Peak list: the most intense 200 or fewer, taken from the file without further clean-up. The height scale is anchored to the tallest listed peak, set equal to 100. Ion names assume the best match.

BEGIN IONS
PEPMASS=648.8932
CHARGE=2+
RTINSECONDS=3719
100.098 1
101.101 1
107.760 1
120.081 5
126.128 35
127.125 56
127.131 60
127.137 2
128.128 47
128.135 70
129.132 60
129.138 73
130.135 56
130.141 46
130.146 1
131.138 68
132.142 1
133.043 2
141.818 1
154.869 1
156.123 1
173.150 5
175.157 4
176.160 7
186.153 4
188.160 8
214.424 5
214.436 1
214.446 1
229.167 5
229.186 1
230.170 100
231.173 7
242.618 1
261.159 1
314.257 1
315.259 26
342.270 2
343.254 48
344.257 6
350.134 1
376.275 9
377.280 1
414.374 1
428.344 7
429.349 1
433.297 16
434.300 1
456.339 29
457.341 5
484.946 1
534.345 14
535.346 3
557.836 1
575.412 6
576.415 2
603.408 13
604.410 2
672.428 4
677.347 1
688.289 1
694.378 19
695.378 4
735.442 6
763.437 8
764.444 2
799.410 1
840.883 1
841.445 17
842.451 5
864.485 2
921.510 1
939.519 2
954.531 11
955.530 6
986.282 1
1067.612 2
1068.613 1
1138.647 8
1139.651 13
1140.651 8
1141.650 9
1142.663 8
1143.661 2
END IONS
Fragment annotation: 120.081 immonium F | 126.128 tag reporter | 127.125 tag reporter | 127.131 tag reporter | 127.137 tag reporter | 128.128 tag reporter | 128.135 tag reporter | 129.132 tag reporter | 129.138 tag reporter | 130.135 tag reporter | 130.141 tag reporter | 130.146 tag reporter | 131.138 tag reporter | 132.142 tag reporter isotope | 133.043 immonium C(cam) | 230.170 intact tag | 231.173 intact tag isotope | 261.159 int(LF) | 315.259 a1 | 343.254 b1 | 344.257 b1 isotope | 376.275 y1 | 377.280 y1 isotope | 428.344 a2 | 429.349 a2 isotope | 433.297 y2 | 434.300 y2 isotope | 456.339 b2 | 457.341 b2 isotope | 534.345 y3 | 535.346 y3 isotope | 575.412 a3 | 576.415 a3 isotope | 603.408 b3 | 604.410 b3 isotope | 677.347 y4-NH3 | 694.378 y4 | 695.378 y4 isotope | 735.442 a4 | 763.437 b4 | 764.444 b4 isotope | 841.445 y5 | 842.451 y5 isotope | 864.485 b5 | 921.510 b6 | 954.531 y6 | 955.530 y6 isotope
Leading candidate: [+229.1629]-LLFC[+57.0215]TGK[+229.1629] 0.70; else [+229.1629]-LIFC[+57.0215]TGK[+229.1629] 0.30
Precursor neutral mass: 1295.772 Da

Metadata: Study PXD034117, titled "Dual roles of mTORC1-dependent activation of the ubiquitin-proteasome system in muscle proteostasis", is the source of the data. The sample under study is from Mus musculus. Gastrocnemius or tibialis anterior lysed in SDC, trypsin digested, TMT 10-plex labeled, high-pH fractionated into 12 fractions; nanoLC (EASY-nLC 1000, C18, 90 min gradient) on Q Exactive HF, HCD. Sample details: material: skeletal muscle. Digest: trypsin. Mass spectrometer: Q Exactive HF.